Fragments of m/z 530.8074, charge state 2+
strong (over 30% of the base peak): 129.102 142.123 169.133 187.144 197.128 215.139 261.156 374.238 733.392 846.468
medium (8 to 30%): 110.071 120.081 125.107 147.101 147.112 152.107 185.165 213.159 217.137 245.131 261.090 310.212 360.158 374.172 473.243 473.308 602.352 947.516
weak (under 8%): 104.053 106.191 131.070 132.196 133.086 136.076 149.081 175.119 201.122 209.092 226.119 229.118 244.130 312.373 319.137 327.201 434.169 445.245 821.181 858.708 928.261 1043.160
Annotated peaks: 104.053 imm M | 129.102 y1-H2O | 147.112 y1 | 185.165 int(VI-CO) | 187.144 a2 | 197.128 b2-H2O | 201.122 int(EV-CO) | 213.159 int(VI) | 215.139 b2 | 217.137 int(LM-CO) | 229.118 int(EV) | 244.130 y2-NH3 | 245.131 int(LM) | 261.090 int(ME) | 261.156 y2 | 310.212 b3-H2O | 327.201 int(VIN) | 360.158 int(MEV) | 374.172 int(LME) | 374.238 y3 | 473.243 int(LMEV) | 473.308 y4 | 602.352 y5 | 733.392 y6 | 846.468 y7 | 947.516 y8
Match: LTLMEVINK (confidence 0.99)
Backbone bonds with an ion: 8 of 8 | Order not shown by the fragments: none

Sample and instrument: Sample source (organism): Oryza sativa. Sample conditions: material: etiolated seedlings; treatment: ethylene; dose: 10 μL/L; time: 8 h ethylene, 2-day-old seedlings; extract: GFP-Trap immunoprecipitation. Peptides were generated by digestion with trypsin. MS/MS acquired on Q Exactive.